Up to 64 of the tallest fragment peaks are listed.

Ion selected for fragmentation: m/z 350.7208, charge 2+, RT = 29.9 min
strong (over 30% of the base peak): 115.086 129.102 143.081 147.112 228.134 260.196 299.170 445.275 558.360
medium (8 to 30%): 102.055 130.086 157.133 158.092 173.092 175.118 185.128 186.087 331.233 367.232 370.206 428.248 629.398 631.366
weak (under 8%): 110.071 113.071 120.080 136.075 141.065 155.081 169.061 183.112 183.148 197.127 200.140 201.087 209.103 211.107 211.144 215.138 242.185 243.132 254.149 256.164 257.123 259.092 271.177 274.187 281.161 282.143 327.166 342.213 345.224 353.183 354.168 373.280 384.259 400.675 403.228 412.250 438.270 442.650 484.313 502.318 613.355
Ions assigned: y1+ +K at 147.112, y2+ +L at 260.196, y3+ +A at 331.233, y4+ +N at 445.275, y5+ +L at 558.360, y6+ +A at 629.398, b2+ +AA at 143.081, b3+ +L at 256.164, b4+ +N at 370.206, y1-H2O+ at 129.102, y1-NH3+ at 130.086, y2-H2O+ at 242.185, y4-NH3+ at 428.248, b4-NH3+ at 353.183, a2+ at 115.086, a4+ at 342.213, int. AL-CO at 157.133, int. NA-CO at 158.092, int. AL at 185.128, int. NA at 186.087, int. LN-CO at 200.140, int. LN at 228.134, int. ALN at 299.170
Peptide: AALNALK
Assignment confidence: very high, 99%
Chemical formula: C31H57N9O9
Error: -1.3 ppm
Bonds covered: 6 of 6
From protein: Band 7 domain-containing protein (HMPREF9195_01423, A0AA87NLM6)
Position in protein: 272-278
Precursor neutral mass: 699.427 Da
Residues the ladder does not order: none

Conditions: Recorded for this sample: material: cell pellet. Proteolysis: trypsin. Acquired on Q Exactive.